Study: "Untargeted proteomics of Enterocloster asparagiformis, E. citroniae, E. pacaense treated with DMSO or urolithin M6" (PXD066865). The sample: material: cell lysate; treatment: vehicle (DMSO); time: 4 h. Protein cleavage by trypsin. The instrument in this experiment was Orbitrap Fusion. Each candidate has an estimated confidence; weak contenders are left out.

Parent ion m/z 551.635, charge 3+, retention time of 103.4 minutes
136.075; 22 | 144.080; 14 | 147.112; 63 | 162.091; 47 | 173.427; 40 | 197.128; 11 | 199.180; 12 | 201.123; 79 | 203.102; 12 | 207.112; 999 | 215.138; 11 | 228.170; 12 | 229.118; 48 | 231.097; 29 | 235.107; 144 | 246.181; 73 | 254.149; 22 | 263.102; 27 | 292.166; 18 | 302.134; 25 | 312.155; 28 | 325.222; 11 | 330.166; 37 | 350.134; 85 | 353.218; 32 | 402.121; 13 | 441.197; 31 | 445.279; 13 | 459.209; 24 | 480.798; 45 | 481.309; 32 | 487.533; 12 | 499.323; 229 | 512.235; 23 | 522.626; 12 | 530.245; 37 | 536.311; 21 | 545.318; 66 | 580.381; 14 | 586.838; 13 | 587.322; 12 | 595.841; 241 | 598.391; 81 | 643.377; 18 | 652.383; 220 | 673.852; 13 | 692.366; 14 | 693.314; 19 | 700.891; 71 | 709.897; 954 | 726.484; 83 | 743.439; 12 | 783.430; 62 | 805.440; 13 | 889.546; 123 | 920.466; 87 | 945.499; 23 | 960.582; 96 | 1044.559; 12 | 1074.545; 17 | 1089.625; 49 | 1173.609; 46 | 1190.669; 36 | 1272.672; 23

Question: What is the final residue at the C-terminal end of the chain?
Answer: The residue is lysine (K).

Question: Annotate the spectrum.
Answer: 147.11: y1, 246.18: y2, 499.32: y5, 598.39: y6, 726.48: y7, 889.55: y8, 445.28: y8++, 960.58: y9, 480.80: y9++, 1089.63: y10, 545.32: y10++, 1190.67: y11, 595.84: y11++, 652.38: y12++, 709.90: y13++, 783.43: y14++, 522.63: y14+++, 235.11: b2, 350.13: b3, 693.31: b6, 228.17: y2-H2O, 536.31: y10-H2O++, 586.84: y11-H2O++, 587.32: y11-NH3++, 643.38: y12-H2O++, 700.89: y13-H2O++, 207.11: a2, 197.13: internal VP, 201.12: internal DL-CO, 203.10: internal TE-CO, 215.14: internal LT, 229.12: internal DL, 231.10: internal TE, 254.15: internal VPG, 263.10: internal FD, 292.17: internal YK, 302.13: internal TEA, 312.16: internal DLT-H2O, 325.22: internal KVP, 330.17: internal DLT, 353.22: internal VPGV, 459.21: internal DLTE, 136.08: immonium Y

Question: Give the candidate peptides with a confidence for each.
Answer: SFDLTEAYKVPGVVK
How sure: 0.99